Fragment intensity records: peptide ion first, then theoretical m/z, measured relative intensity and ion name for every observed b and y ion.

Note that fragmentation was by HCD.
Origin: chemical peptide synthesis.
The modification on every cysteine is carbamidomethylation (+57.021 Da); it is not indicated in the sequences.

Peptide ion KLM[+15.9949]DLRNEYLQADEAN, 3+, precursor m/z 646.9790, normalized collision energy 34
133.061;100.0 = y1
646.837;32.0 = b10++
803.898;30.0 = b13++
590.295;29.0 = b9++
710.866;28.0 = b11++
204.098;18.0 = y2
868.420;13.0 = b14++
508.763;10.0 = b8++
746.385;10.0 = b12++
504.249;7.0 = b4
1179.583;6.0 = b9
242.186;5.0 = b2
1292.667;5.0 = b10
1016.519;4.0 = b8
444.242;2.0 = b7++
195.114;1.0 = b3++
389.222;1.0 = b3

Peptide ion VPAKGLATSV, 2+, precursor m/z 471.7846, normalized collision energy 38
205.118;100.0 = y2
118.086;60.0 = y1
197.128;19.0 = b2
843.493;19.0 = y9
453.282;16.0 = b5
746.441;16.0 = y8
637.403;14.0 = b7
675.404;13.0 = y7
422.250;10.0 = y9++
825.483;10.0 = b9
268.166;9.0 = b3
738.451;9.0 = b8
566.366;8.0 = b6
306.166;6.0 = y3
396.261;6.0 = b4
283.687;4.0 = b6++
413.245;4.0 = b9++

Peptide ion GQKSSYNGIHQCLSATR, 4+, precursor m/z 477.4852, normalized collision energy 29
434.236;100.0 = y4
628.812;47.0 = y11++
571.790;36.0 = y10++
347.204;34.0 = y3
486.738;31.0 = y8++
680.807;21.0 = b12++
175.119;17.0 = y1
600.791;16.0 = b11++
468.233;15.0 = b9++
488.246;13.0 = b5
543.280;13.0 = y9++
651.310;13.0 = b6
835.409;13.0 = y7
707.350;12.0 = y6
186.087;11.0 = b2
276.167;11.0 = y2
797.376;10.0 = y14++
547.320;9.0 = y5
972.468;6.0 = y8
710.344;5.0 = y12++
401.214;4.0 = b4
217.622;3.0 = y4++
520.912;3.0 = b14+++

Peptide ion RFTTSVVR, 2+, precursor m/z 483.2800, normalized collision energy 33
175.119;100.0 = y1
692.373;52.0 = b6
809.452;46.0 = y7
791.441;34.0 = b7
662.383;33.0 = y6
593.304;27.0 = b5
460.288;8.0 = y4
561.336;8.0 = y5
373.256;4.0 = y3
274.187;3.0 = y2
506.272;3.0 = b4

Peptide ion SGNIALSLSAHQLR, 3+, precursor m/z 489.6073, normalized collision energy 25
548.317;100.0 = y10++
512.799;48.0 = y9++
456.257;33.0 = y8++
259.104;28.0 = b3
604.859;22.0 = y11++
711.390;16.0 = y6
553.320;10.0 = y4
661.881;10.0 = y12++
911.506;10.0 = y8
145.061;8.0 = b2
412.741;8.0 = y7++
372.188;7.0 = b4
356.198;6.0 = y6++
624.358;6.0 = y5
690.391;6.0 = y13++
824.474;5.0 = y7
416.262;4.0 = y3
443.225;3.0 = b5
175.119;2.0 = y1
288.203;2.0 = y2
1024.590;2.0 = y9
277.164;1.0 = y4++
1095.627;1.0 = y10

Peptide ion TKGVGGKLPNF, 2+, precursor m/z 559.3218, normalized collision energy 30
888.494;100.0 = y9
230.150;74.2 = b2
377.182;54.8 = y3
732.404;51.6 = y7
476.782;25.8 = b10++
508.798;25.8 = y10++
741.462;22.6 = b8
386.240;19.4 = b4
490.266;19.4 = y4
287.171;9.7 = b3
831.472;9.7 = y8
280.129;6.5 = y2
675.382;6.5 = y6

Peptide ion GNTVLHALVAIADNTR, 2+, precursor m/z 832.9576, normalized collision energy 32
1043.584;100.0 = y10
1180.643;91.0 = y11
972.547;69.0 = y9
760.395;48.0 = y7
859.463;46.0 = y8
1293.727;41.0 = y12
590.825;39.0 = y11++
693.368;31.0 = b7
273.119;29.0 = b3
390.210;29.0 = y3
622.331;25.0 = b6
372.188;19.0 = b4
689.358;17.0 = y6
806.452;17.0 = b8
576.274;14.0 = y5
647.367;12.0 = y12++
905.520;12.0 = b9
976.557;9.0 = b10
175.119;7.0 = y1
505.237;6.0 = y4
172.072;5.0 = b2
485.272;5.0 = b5
1089.641;5.0 = b11
747.425;4.0 = y14++
1275.706;4.0 = b13
696.902;3.0 = y13++
1392.796;3.0 = y13
276.167;2.0 = y2
522.296;2.0 = y10++
1160.679;2.0 = b12
804.447;1.0 = y15++

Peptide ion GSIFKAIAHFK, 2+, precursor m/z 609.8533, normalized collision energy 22
686.398;100.0 = y6
536.801;65.0 = b10++
481.285;60.0 = y8++
294.181;59.0 = y2
925.525;53.0 = b9
814.493;49.0 = y7
961.562;45.0 = y8
502.277;37.0 = y4
405.213;34.0 = b4
615.361;33.0 = y5
463.266;32.0 = b9++
147.113;30.0 = y1
604.345;30.0 = b6
431.240;29.0 = y3
717.429;29.0 = b7
788.466;27.0 = b8
537.827;23.0 = y9++
258.145;12.0 = b3
1072.594;12.0 = b10

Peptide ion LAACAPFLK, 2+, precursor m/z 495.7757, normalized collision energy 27
806.423;100.0 = y7
185.128;75.0 = b2
877.460;39.0 = y8
735.386;36.0 = y6
575.355;32.0 = y5
504.318;30.0 = y4
403.715;24.0 = y7++
368.197;13.0 = y6++
256.166;11.0 = b3
147.113;7.0 = y1
439.234;6.0 = y8++
260.197;4.0 = y2
416.196;3.0 = b4
731.354;3.0 = b7
407.265;2.0 = y3
487.233;2.0 = b5

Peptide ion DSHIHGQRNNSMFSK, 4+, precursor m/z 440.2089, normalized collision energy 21
519.256;100.0 = y13+++
416.194;50.0 = b11+++
584.780;50.0 = y10++
473.570;25.0 = y12+++
689.307;25.0 = b12++

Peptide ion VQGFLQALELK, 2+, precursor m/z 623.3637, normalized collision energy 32
1018.593;100.0 = y9
228.134;48.0 = b2
814.503;24.0 = y7
573.361;19.0 = y5
701.419;19.0 = y6
285.156;16.0 = b3
260.197;12.0 = y2
961.572;10.0 = y8
502.324;9.0 = y4
389.239;8.0 = y3
147.113;7.0 = y1
432.224;3.0 = b4
573.830;3.0 = y10++
1146.652;3.0 = y10
407.755;1.0 = y7++